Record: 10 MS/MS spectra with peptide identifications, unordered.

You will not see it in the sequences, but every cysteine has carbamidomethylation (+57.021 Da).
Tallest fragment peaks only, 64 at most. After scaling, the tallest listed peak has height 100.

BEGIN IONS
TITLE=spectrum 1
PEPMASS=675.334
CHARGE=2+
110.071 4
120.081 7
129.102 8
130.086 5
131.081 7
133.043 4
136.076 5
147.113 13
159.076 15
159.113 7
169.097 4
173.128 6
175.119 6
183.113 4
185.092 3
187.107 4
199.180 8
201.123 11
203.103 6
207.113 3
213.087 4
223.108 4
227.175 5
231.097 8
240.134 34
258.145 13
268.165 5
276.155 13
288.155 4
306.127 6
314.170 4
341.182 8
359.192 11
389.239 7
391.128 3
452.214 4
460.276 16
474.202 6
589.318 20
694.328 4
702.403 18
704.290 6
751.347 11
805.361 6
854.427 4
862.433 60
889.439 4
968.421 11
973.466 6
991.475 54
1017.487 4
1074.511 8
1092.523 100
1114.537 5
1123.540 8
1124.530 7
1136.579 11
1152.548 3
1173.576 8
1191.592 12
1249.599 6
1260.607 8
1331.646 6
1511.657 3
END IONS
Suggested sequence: ASVTECIEAIEK
Posterior probability: 0.99
Other candidates: -
Matched intensity: 76%
Protein match: Uncharacterized protein LOC104233475 (LOC104233475, A0A1U7X662)
Neutral mass: 1348.653 Da
Order not fixed by the main ion series: A1-S2
Fragment matches:
  147.113 y1
  276.155 y2
  389.239 y3
  460.276 y4
  589.318 y5
  702.403 y6
  862.433 y7
  991.475 y8
  1092.523 y9
  1191.592 y10
  159.076 b2
  258.145 b3
  359.192 b4
  1074.511 b10
  129.102 y1-H2O
  130.086 y1-NH3
  973.466 y8-H2O
  1173.576 y10-H2O
  1260.607 y11-H2O
  240.134 b3-H2O
  341.182 b4-H2O
  131.081 a2
  159.113 internal-SV-CO
  169.097 internal-SV-H2O
  173.128 internal-VT-CO
  183.113 internal-VT-H2O
  187.107 internal-SV
  201.123 internal-VT
  203.103 internal-TE-CO
  213.087 internal-TE-H2O
  231.097 internal-TE
  288.155 internal-SVT
  314.170 internal-IEA
  391.128 internal-TEC
  474.202 internal-CIEA
  133.043 immonium C(cam)

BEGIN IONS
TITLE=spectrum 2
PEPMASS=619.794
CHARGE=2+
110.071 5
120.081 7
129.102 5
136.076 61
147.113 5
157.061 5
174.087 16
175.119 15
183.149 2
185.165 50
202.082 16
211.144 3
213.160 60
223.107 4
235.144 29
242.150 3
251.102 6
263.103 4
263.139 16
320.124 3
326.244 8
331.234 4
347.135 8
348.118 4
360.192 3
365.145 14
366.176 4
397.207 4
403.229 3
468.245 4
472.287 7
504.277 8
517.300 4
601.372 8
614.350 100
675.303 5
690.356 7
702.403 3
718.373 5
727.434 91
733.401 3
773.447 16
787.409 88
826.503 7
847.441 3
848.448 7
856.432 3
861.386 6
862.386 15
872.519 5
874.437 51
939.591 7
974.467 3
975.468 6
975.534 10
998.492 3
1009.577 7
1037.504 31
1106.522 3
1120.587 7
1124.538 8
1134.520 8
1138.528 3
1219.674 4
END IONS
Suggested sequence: NSYSPWTLDR
Posterior probability: 0.99
Other candidates: -
Matched intensity: 37%
Protein match: Uncharacterized protein LOC107793165 (LOC107793165, A0A1S4A2X0)
Neutral mass: 1237.573 Da
Order not fixed by the main ion series: L8-D9
Fragment matches:
  175.119 y1
  403.229 y3
  504.277 y4
  690.356 y5
  787.409 y6
  874.437 y7
  1037.504 y8
  1124.538 y9
  202.082 b2
  365.145 b3
  856.432 y7-H2O
  1106.522 y9-H2O
  347.135 b3-H2O
  348.118 b3-NH3
  174.087 a2
  136.076 immonium Y

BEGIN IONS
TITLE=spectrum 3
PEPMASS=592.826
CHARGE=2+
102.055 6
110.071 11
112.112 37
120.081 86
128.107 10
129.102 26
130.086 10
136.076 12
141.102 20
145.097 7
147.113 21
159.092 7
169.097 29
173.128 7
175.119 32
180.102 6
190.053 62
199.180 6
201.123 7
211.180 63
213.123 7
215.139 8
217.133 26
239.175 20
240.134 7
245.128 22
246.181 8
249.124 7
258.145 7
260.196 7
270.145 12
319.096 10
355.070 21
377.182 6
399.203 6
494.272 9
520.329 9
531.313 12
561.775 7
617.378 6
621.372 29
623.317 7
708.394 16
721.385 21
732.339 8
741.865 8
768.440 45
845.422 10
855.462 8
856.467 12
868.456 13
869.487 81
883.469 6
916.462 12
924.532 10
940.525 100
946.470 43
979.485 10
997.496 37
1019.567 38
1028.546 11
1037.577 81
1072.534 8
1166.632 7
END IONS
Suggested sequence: FPATFTFVVR
Posterior probability: 0.99
Other candidates: -
Matched intensity: 48%
Neutral mass: 1183.637 Da
Order not fixed by the main ion series: F7-V9
Fragment matches:
  175.119 y1
  520.329 y4
  621.372 y5
  768.440 y6
  869.487 y7
  940.525 y8
  1037.577 y9
  245.128 b2
  1019.567 y9-H2O
  399.203 b4-H2O
  217.133 a2
  141.102 internal-PA-CO
  169.097 internal-PA
  249.124 internal-TF
  270.145 internal-PAT
  120.081 immonium F

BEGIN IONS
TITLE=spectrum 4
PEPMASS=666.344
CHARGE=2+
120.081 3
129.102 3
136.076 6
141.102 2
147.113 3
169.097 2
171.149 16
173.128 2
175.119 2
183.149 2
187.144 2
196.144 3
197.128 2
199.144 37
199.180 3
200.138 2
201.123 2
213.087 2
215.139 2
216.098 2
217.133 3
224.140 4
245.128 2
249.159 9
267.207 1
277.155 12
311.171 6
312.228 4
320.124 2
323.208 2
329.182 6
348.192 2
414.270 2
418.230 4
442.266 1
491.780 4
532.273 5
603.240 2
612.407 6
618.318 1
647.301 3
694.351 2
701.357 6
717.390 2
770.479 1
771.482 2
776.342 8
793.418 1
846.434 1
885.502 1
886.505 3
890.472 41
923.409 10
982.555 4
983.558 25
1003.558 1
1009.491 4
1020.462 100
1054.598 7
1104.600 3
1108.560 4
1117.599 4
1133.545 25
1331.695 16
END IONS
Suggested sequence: VVLPFEDNPSSK
Posterior probability: 0.99
Other candidates: -
Matched intensity: 51%
Neutral mass: 1330.673 Da
Order not fixed by the main ion series: P9-S11
Fragment matches:
  147.113 y1
  418.230 y4
  532.273 y5
  647.301 y6
  776.342 y7
  923.409 y8
  1020.462 y9
  1133.545 y10
  199.144 b2
  312.228 b3
  129.102 y1-H2O
  171.149 a2
  217.133 internal-PF-CO
  245.128 internal-PF
  603.240 internal-PFEDN
  120.081 immonium F

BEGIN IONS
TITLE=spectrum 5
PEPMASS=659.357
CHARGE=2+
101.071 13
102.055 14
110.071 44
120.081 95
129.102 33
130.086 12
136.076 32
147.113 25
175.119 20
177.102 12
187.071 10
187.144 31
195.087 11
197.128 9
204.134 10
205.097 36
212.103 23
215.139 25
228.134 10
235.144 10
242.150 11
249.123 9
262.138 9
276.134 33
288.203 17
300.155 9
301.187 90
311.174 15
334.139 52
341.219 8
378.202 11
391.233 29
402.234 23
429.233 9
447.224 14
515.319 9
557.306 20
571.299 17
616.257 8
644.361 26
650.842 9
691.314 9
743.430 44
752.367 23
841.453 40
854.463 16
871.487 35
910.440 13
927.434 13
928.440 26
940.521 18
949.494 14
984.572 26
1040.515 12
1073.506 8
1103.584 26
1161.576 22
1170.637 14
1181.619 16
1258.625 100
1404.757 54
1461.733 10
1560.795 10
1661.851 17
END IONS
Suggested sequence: FGELQVELTPGK
Posterior probability: 0.99
Other candidates: -
Matched intensity: 44%
Neutral mass: 1316.699 Da
Order not fixed by the main ion series: none
Fragment matches:
  147.113 y1
  204.134 y2
  301.187 y3
  402.234 y4
  515.319 y5
  644.361 y6
  743.430 y7
  871.487 y8
  984.572 y9
  557.306 y10(2+)
  1170.637 y11
  205.097 b2
  334.139 b3
  447.224 b4
  129.102 y1-H2O
  130.086 y1-NH3
  854.463 y8-NH3
  177.102 a2
  650.842 p-NH3(2+)
  300.155 internal-GEL
  341.219 internal-LQV
  101.071 immonium Q
  102.055 immonium E
  120.081 immonium F

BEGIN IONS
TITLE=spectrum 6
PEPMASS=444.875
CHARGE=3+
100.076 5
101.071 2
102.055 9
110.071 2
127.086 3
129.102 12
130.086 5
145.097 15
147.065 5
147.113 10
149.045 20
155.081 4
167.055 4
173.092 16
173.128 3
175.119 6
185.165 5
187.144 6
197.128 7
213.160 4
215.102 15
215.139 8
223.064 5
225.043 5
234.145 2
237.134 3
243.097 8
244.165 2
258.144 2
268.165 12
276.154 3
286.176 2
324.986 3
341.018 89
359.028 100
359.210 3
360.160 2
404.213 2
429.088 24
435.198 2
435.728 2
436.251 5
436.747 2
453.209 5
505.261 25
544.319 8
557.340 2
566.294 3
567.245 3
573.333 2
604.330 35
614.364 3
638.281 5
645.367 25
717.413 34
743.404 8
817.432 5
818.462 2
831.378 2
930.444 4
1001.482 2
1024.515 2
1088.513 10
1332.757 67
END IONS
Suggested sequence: VHSELEADM[+15.9949]SAK
Posterior probability: 0.90
Other candidates: -
Matched intensity: 9%
Neutral mass: 1331.603 Da
Order not fixed by the main ion series: V1-H2, S3-E4, D8-A11
Fragment matches:
  147.113 y1
  567.245 y5
  638.281 y6
  237.134 b2
  453.209 b4
  566.294 b5
  129.102 y1-H2O
  130.086 y1-NH3
  435.198 b4-H2O
  102.055 immonium E
  110.071 immonium H

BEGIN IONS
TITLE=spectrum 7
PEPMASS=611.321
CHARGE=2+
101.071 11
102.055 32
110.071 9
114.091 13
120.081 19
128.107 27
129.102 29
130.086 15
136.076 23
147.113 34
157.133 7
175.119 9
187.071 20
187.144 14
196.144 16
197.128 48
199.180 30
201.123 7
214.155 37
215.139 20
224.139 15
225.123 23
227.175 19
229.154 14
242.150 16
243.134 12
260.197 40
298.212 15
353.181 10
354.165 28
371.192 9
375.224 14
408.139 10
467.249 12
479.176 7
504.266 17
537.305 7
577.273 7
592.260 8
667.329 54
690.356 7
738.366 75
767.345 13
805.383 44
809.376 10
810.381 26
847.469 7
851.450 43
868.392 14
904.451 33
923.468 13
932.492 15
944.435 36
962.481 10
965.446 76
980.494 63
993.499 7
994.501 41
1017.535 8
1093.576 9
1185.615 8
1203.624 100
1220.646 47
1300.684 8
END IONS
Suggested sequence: QLELAYEDLK
Posterior probability: 0.99
Other candidates: -
Matched intensity: 48%
Neutral mass: 1220.627 Da
Order not fixed by the main ion series: none
Fragment matches:
  147.113 y1
  260.197 y2
  375.224 y3
  504.266 y4
  667.329 y5
  738.366 y6
  851.450 y7
  980.494 y8
  1093.576 y9
  242.150 b2
  371.192 b3
  129.102 y1-H2O
  130.086 y1-NH3
  962.481 y8-H2O
  224.139 b2-H2O
  225.123 b2-NH3
  353.181 b3-H2O
  354.165 b3-NH3
  467.249 b4-NH3
  537.305 b5-H2O
  944.435 b8-H2O
  101.071 a1
  214.155 a2
  215.139 internal-LE-CO
  243.134 internal-LE
  408.139 internal-YED
  479.176 internal-AYED
  102.055 immonium E
  136.076 immonium Y

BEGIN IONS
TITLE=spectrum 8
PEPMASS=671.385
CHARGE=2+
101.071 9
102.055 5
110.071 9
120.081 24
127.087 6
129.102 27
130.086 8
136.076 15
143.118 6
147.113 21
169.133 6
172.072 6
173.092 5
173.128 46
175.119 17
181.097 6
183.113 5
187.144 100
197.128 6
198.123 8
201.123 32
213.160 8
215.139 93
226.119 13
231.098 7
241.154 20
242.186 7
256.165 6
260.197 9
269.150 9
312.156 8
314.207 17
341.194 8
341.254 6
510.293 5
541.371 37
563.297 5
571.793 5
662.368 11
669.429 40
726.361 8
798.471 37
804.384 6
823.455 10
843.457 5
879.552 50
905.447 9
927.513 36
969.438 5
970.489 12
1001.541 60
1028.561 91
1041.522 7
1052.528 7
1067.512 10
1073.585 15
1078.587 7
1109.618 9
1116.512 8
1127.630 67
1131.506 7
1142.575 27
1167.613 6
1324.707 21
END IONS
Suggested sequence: TIVTEEGAPALLK
Posterior probability: 0.99
Other candidates: -
Matched intensity: 60%
Protein match: S-adenosylmethionine transporter (samt, A0ZVU2)
Neutral mass: 1340.755 Da
Order not fixed by the main ion series: T1-I2, G7-A8, P9-L11
Fragment matches:
  147.113 y1
  260.197 y2
  541.371 y5
  669.429 y7
  798.471 y8
  927.513 y9
  1028.561 y10
  1127.630 y11
  215.139 b2
  314.207 b3
  129.102 y1-H2O
  130.086 y1-NH3
  242.186 y2-H2O
  1109.618 y11-H2O
  197.128 b2-H2O
  187.144 a2
  173.128 internal-VT-CO
  183.113 internal-VT-H2O
  201.123 internal-VT
  213.160 internal-IV
  226.119 internal-GAP
  231.098 internal-TE
  102.055 immonium E

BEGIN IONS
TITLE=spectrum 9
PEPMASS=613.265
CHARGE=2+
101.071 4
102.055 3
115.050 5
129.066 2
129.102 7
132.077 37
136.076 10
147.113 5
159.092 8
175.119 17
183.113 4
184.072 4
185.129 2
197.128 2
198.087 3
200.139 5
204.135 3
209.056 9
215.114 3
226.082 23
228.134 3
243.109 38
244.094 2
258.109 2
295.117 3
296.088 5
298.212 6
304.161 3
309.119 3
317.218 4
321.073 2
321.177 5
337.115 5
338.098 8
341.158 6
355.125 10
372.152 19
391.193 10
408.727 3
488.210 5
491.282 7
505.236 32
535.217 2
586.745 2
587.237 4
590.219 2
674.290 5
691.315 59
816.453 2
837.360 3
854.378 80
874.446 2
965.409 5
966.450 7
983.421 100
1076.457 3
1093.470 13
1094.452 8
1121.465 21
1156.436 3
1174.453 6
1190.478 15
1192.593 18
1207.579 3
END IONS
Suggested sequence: NQEYWNSER
Posterior probability: 0.99
Other candidates: -
Matched intensity: 66%
Protein match: Uncharacterized protein LOC107791045 (LOC107791045, A0A1S3ZW26)
Neutral mass: 1224.515 Da
Order not fixed by the main ion series: N1-Q2
Fragment matches:
  175.119 y1
  304.161 y2
  391.193 y3
  505.236 y4
  691.315 y5
  854.378 y6
  983.421 y7
  243.109 b2
  372.152 b3
  535.217 b4
  488.210 y4-NH3
  674.290 y5-NH3
  837.360 y6-NH3
  965.409 y7-H2O
  1093.470 y8-H2O
  1094.452 y8-NH3
  226.082 b2-NH3
  355.125 b3-NH3
  215.114 a2
  258.109 internal-QE
  101.071 immonium Q
  102.055 immonium E
  136.076 immonium Y
  159.092 immonium W

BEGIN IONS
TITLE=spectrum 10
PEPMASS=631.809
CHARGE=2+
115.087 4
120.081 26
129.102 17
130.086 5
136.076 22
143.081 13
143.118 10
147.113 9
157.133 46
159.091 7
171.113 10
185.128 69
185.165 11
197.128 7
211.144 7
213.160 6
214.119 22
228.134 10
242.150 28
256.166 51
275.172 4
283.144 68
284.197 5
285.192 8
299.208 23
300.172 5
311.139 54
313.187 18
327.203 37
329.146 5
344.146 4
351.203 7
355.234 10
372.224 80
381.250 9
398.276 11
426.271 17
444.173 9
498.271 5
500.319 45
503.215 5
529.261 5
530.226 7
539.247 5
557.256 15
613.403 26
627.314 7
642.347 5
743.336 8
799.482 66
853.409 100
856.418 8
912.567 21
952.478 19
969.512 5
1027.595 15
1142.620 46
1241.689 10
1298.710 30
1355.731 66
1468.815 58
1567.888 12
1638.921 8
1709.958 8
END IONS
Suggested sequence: FYVPEEFFGK
Posterior probability: 0.99
Other candidates: -
Matched intensity: 25%
Protein match: Polynucleotide 3'-phosphatase ZDP-like isoform X1 (LOC107786424, A0A1S3ZGA2)
Neutral mass: 1261.603 Da
Order not fixed by the main ion series: F1-Y2, P4-E5, F8-G9
Fragment matches:
  147.113 y1
  351.203 y3
  498.271 y4
  627.314 y5
  853.409 y7
  952.478 y8
  311.139 b2
  129.102 y1-H2O
  130.086 y1-NH3
  283.144 a2
  503.215 internal-PEEF
  120.081 immonium F
  136.076 immonium Y

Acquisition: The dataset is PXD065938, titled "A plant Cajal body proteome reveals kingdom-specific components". The sample originates from Nicotiana benthamiana. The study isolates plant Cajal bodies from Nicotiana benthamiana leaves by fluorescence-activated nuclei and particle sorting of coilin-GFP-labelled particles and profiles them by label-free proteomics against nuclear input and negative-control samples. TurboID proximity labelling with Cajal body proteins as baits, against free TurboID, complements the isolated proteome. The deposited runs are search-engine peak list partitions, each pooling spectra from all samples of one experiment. Proteins were proteolysed with trypsin. Fragment m/z values are singly charged equivalents where a charge could be assigned, and as recorded otherwise.